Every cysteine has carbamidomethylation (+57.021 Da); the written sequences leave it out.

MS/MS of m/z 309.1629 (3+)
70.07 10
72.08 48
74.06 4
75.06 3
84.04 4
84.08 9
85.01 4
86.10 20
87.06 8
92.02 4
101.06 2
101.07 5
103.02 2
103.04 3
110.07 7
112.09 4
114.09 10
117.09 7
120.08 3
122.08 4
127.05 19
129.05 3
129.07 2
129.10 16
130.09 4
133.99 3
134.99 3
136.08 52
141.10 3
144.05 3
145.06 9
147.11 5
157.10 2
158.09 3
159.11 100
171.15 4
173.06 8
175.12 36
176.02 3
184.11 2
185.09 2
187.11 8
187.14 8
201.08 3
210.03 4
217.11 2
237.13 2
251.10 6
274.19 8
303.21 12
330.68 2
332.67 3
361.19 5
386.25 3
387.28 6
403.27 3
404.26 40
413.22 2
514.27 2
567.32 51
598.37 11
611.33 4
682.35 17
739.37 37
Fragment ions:
| m/z | ion |
|---|---|
| 175.12 | y1+ |
| 303.21 | y2+ |
| 404.26 | y3+ |
| 567.32 | y4+ |
| 682.35 | y5+ |
| 739.37 | y6+ |
| 187.11 | b2+ |
| 158.09 | y1-NH3+ |
| 386.25 | y3-H2O+ |
| 332.67 | y5-H2O++ |
| 361.19 | y6-H2O++ |
| 159.11 | a2+ |
| 129.10 | int(VG-CO) |
| 145.06 | int(GD-CO) |
| 157.10 | int(VG) |
| 173.06 | int(GD) |
| 72.08 | immonium V |
| 74.06 | immonium T |
| 84.08 | immonium K-NH3 |
| 112.09 | immonium R-NH3 |
| 136.08 | immonium Y |
Peptide matches: {"SVGDYTKR": "confident"}
Modifications: none
Elemental formula: C39H64N12O14
Precursor mass error: +0.4 ppm
Cleavages seen: 6 of 7
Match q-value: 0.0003
Stretches of unproven order: S1-V2

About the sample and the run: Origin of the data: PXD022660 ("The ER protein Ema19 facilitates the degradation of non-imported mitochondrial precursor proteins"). Species in the dataset: Chlamydomonas reinhardtii and Saccharomyces cerevisiae. Experimental condition: material: cell lysate; medium: full medium with 2% glucose; extract: GFP-Trap co-immunoprecipitation, on-bead tryptic digest. Proteolysis: trypsin. The data come from Q Exactive HF. Fragment m/z values are singly charged equivalents where a charge could be assigned, and as recorded otherwise.